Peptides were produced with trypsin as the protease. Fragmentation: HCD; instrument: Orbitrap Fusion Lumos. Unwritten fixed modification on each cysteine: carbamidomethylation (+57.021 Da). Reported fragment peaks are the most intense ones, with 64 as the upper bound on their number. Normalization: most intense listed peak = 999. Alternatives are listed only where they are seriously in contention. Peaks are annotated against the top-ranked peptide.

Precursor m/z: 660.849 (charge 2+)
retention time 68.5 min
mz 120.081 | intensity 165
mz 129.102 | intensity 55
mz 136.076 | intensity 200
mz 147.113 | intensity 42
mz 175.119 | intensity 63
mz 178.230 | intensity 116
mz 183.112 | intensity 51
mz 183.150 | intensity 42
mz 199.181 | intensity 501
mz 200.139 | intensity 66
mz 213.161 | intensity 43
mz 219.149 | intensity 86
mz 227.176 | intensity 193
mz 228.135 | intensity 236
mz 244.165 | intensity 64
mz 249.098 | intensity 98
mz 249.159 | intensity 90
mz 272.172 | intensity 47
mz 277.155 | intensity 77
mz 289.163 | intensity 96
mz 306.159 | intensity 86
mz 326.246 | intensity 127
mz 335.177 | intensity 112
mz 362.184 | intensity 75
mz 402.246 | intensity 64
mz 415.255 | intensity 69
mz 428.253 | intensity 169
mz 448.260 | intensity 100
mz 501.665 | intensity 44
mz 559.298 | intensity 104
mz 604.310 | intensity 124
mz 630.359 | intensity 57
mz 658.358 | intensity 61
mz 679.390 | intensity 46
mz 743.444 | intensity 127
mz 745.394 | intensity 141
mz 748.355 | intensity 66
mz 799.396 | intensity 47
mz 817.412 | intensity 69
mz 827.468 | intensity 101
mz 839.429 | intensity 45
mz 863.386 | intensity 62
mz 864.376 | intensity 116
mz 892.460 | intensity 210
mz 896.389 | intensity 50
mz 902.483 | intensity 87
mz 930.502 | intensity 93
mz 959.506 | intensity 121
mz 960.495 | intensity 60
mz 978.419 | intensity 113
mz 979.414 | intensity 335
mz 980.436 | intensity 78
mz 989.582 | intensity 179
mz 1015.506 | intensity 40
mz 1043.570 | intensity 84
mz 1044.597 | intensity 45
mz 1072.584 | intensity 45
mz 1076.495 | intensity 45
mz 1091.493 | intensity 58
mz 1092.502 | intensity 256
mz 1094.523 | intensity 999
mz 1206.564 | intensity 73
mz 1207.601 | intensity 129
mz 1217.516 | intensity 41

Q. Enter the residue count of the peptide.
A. Its length is 12 residues.

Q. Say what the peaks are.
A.
147.11,y1 +K
244.17,y2 +P
428.25,y4 +PS
559.30,y5 +M
658.36,y6 +V
745.39,y7 +S
892.46,y8 +F
1094.52,y10 +N(+0.98)S
1207.60,y11 +L
604.31,y11(2+)
227.18,b2 +IL
129.10,y1-18
199.18,a2
120.08,Imm-F

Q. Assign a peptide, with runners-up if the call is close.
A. ILN(+0.98)SFSVMPSPK (near certain, 98%)

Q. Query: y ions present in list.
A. y1, y2, y4, y5, y6, y7, y8, y10 and y11.

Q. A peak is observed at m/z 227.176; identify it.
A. That peak, m/z 227.176, is b2: the first 2 residues (IL), charge 1+.

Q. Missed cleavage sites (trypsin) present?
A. Zero missed sites.